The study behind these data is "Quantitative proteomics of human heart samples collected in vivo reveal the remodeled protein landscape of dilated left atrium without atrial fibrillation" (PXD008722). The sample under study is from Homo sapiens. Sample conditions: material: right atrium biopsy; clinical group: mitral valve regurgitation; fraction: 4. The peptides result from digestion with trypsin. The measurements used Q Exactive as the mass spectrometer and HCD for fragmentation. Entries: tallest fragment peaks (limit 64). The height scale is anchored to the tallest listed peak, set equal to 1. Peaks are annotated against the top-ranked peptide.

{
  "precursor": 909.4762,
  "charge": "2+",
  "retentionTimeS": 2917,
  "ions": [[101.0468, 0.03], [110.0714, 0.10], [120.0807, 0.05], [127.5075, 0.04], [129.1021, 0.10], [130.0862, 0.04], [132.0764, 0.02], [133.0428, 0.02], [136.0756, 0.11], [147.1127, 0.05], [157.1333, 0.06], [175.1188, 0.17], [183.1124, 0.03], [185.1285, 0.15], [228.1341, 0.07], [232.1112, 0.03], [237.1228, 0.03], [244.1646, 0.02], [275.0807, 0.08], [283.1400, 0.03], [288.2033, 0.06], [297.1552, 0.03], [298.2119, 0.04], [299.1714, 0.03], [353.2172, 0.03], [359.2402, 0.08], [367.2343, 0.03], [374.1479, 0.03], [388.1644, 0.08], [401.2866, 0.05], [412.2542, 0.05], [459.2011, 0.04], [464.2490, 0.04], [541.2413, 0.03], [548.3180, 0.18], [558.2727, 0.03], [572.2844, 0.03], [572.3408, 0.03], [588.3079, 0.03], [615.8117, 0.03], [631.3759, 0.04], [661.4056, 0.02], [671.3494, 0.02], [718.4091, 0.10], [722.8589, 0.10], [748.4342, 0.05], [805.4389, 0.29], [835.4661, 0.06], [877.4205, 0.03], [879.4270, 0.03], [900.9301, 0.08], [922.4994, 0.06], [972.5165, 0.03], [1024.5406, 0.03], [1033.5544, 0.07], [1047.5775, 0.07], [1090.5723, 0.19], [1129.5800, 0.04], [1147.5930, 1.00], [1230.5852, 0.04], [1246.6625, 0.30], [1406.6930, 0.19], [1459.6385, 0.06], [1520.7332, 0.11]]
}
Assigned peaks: 133.0428 = imm(C(cam)) | 157.1333 = a2 | 175.1188 = y1 | 185.1285 = b2 | 228.1341 = int(LN) | 275.0807 = int(NC(+57.02)) | 288.2033 = y2 | 298.2119 = b3 | 299.1714 = int(ALN) | 374.1479 = int(NC(+57.02)V) | 388.1644 = int(LNC(+57.02)) | 401.2866 = y3 | 412.2542 = b4 | 459.2011 = int(ALNC(+57.02)) | 572.2844 = b5 | 631.3759 = y5 | 671.3494 = b6 | 718.4091 = y6 | 805.4389 = y7 | 1033.5544 = y8 | 1090.5723 = y9 | 1129.5800 = y10-H2O | 1147.5930 = y10 | 1246.6625 = y11 | 1406.6930 = y12 | 1520.7332 = y13
Candidates:
1. LALNC(+57.02)VGGK(+100.02)SSTELLR 90%
Formula: C76H132N22O27S
Precursor error: +1.4 ppm
Backbone bonds with an ion: 13 of 15
Order not shown by the fragments: L1-A2, T12-E13